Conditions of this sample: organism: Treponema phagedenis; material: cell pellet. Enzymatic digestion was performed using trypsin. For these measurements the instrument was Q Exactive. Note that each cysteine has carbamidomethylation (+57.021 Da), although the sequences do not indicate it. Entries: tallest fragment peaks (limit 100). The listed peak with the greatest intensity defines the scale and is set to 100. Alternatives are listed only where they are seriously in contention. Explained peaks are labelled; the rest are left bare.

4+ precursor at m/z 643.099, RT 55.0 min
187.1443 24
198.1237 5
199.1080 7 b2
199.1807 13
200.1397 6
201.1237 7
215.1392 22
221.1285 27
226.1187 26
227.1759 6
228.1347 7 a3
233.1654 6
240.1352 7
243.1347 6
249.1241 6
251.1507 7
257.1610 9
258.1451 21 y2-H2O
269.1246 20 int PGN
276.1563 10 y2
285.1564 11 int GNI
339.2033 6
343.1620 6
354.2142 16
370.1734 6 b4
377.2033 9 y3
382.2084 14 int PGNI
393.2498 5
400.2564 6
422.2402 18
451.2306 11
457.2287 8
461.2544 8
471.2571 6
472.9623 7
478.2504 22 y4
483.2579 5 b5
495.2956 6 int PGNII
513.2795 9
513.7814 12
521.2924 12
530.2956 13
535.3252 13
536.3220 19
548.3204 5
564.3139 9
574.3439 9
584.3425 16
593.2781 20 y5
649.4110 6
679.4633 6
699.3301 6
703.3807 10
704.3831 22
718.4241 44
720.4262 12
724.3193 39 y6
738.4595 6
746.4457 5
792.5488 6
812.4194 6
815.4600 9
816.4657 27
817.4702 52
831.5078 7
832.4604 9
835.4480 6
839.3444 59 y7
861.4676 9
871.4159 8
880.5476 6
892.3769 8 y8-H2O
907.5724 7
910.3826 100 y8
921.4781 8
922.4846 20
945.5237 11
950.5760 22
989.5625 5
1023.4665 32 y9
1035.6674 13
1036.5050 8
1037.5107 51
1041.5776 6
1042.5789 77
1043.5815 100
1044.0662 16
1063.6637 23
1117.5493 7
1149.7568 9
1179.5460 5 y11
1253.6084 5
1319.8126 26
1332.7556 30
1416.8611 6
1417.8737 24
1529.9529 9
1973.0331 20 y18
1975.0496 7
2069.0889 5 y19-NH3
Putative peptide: TPGNIIAIRPLKDGVIADMDTTEK picked at isotope +1 - very likely
Mods: none
Elemental formula: C111H190N30O37S
Calculated monoisotopic mass: 2567.3629 Da
Cleavages seen: 13 of 23
Measured neutral mass: 2568.367 Da (M+1 peak)
Order not shown by the fragments: T1-P2, G3-N4, A7-D13, G14-V15, E23-K24
Further peaks fit a co-eluting peptide: LKDNLIDQGKEEMSDSDIIFQK/4 at m/z 642.32, with y3 422.2402, b4 471.2571, y4 535.3252, b5 584.3425